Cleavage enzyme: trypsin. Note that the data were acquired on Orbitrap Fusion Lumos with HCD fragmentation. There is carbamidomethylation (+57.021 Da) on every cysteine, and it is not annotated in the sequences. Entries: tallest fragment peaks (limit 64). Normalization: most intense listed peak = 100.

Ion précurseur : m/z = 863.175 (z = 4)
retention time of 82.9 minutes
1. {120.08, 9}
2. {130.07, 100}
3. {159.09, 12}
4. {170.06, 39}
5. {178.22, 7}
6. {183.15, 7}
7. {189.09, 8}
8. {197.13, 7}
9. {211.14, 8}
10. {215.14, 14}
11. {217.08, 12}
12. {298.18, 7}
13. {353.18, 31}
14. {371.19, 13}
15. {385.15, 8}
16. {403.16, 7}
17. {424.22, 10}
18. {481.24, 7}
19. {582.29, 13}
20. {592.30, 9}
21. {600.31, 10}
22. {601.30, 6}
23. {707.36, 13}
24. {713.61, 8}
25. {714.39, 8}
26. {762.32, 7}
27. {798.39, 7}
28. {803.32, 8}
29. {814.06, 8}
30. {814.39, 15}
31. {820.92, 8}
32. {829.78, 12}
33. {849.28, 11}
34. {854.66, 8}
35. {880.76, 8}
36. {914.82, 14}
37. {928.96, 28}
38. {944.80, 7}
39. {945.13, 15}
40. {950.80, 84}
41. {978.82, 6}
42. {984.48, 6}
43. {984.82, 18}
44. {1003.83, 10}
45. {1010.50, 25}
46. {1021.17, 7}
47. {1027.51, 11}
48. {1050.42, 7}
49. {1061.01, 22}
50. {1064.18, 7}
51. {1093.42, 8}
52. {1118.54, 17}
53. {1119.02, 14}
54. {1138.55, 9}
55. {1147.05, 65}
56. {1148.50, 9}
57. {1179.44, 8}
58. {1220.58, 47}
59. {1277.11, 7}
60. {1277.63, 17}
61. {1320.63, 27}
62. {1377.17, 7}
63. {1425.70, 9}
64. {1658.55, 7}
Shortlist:
#1 ELQAGTPLSLFGDTYESQVMVHGQGSSEGLRR - 90%
Calculated monoisotopic mass: 3448.6681 Da
Intensity explained: 58%
Stretches of unproven order: E1-Q3, A4-G5, E16-S17, Q18-V19, M20-V21, H22-R32
Peak identities: y_11²⁺ (592.30); y_13²⁺ (707.36); y_15²⁺ (820.92); y_17²⁺ (928.96); y_18²⁺ (1010.50); y_19²⁺ (1061.01); y_20²⁺ (1118.54); y_21²⁺ (1147.05); y_22²⁺ (1220.58); y_22³⁺ (814.06); y_23²⁺ (1277.11); y_24²⁺ (1320.63); y_24³⁺ (880.76); y_25²⁺ (1377.17); y_26²⁺ (1425.70); y_26³⁺ (950.80); y_27³⁺ (984.48); b_3 (371.19); b_6 (600.31); b_3-H2O (353.18); b_4-H2O (424.22); b_5-H2O (481.24); b_6-H2O (582.29); a_2 (215.14); internal-PL-CO (183.15); internal-DT-CO (189.09); internal-PL (211.14); internal-DT (217.08); internal-PLS (298.18); imm. F (120.08); y_27³⁺ M+1 (984.82); y_23²⁺ M+1 (1277.63)